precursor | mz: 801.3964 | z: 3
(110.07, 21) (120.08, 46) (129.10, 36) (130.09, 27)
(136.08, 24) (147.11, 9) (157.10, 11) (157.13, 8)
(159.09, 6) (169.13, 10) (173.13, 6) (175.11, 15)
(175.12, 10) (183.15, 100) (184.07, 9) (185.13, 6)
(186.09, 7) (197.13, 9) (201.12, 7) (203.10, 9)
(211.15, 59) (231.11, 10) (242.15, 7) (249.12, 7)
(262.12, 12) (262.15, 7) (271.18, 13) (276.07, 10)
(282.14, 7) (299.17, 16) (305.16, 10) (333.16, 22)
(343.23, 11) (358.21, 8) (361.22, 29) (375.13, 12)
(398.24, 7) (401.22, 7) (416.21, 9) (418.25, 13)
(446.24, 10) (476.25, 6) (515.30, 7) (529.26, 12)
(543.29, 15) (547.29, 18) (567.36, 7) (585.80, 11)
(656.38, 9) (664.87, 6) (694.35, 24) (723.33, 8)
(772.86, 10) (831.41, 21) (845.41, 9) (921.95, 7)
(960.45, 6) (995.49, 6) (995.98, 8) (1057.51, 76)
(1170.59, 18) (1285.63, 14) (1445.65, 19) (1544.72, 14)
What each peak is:
ion	m/z
imm(H)	110.07
imm(F)	120.08
int. AI-CO	157.13
a2	175.11
y1	175.12
int. PL-CO	183.15
int. AI	185.13
int. GGA	186.09
b2	203.10
int. PL	211.15
int. GAI	242.15
int. FGG	262.12
y2	262.15
int. C(cam)D	276.07
b3-H2O	282.14
int. GGAI	299.17
int. FGGA	333.16
int. PLF	358.21
y3	361.22
int. VC(cam)D	375.13
y7++	416.21
y4	476.25
y9++	529.26
int. PLFGGA	543.29
y5	547.29
y10++	585.80
y6	694.35
y12++	723.33
y13++	772.86
y7	831.41
y17++	921.95
y8	960.45
y18++	995.49
y9	1057.51
y10	1170.59
y11	1285.63
y12	1445.65
y13	1544.72
Suggested sequence: TTPLFGGAIVC(cam)DLPEHFADVSR (confidence 99%)
Chemical formula: C107H164N28O33S
Precursor mass error: -2.6 ppm
Intensity explained: 71%
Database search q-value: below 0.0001
Source protein: Mog1p/PsbP-like protein (NCU06875, Q7S3H8)
Location: 6-27
Species: Neurospora crassa
Measured neutral mass: 2401.167 Da
Stretches of unproven order: P3-L4, G6-I9

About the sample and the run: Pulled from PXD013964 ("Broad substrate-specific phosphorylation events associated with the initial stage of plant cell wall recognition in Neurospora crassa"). Sampled organism(s): Neurospora crassa. Conditions of this sample: strain: FGSC 2489; genotype: wild type; medium: Vogel's salts, pre-grown on 2% sucrose; treatment: cellobiose; dose: 0.5%; time: 2 minute. The proteins underwent trypsin digestion. Mass spectrometer used: Q Exactive.